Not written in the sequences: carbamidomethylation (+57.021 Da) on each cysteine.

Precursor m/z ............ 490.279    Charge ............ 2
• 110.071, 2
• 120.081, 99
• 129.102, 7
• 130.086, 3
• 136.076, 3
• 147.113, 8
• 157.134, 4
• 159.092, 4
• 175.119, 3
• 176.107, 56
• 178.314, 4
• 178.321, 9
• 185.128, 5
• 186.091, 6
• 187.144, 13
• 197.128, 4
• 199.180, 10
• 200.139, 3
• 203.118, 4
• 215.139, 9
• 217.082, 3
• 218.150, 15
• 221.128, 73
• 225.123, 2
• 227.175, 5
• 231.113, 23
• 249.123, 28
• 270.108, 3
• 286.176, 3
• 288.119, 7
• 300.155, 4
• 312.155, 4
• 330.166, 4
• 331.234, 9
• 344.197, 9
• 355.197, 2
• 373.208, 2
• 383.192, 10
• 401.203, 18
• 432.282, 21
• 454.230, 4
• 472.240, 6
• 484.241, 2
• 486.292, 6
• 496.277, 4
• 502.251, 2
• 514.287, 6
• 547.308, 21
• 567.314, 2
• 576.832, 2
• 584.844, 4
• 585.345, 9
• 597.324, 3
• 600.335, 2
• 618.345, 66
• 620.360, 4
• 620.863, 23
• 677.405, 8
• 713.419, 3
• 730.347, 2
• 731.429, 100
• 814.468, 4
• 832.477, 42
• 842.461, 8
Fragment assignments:
y1	147.113
y2	218.150
y3	331.234
y4	432.282
y5	547.308
y6	618.345
y7	731.429
y8	832.477
b2	249.123
y1-18	129.102
y1-17	130.086
y2-18	200.139
y6-18	600.335
y7-18	713.419
y8-18	814.468
b2-18	231.113
b3-18	344.197
a2	221.128
internal-LA-28	157.134
internal-LA	185.128
internal-TL-28	187.144
internal-TL-18	197.128
internal-TL	215.139
internal-DT	217.082
internal-ADT-18	270.108
internal-TLA	286.176
internal-ADT	288.119
internal-LAD	300.155
internal-DTL-18	312.155
internal-DTL	330.166
internal-TLAD	401.203
immonium F	120.081
Top candidate: FTLADTLAK (secure)
Molecular formula: C45H74N10O14 | Calculated mass: 978.5386 Da | Bond coverage: 8 of 8 | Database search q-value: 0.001 | Precursor neutral mass: 978.543 Da

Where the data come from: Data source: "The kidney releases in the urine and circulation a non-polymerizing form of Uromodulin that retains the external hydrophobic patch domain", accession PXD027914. Recorded for this sample: organism: Homo sapiens; method: Orbitrap Fusion Lumos, trypsin digest, EThcD. The peptides come from proteins digested with trypsin. Precursor fragmentation: HCD.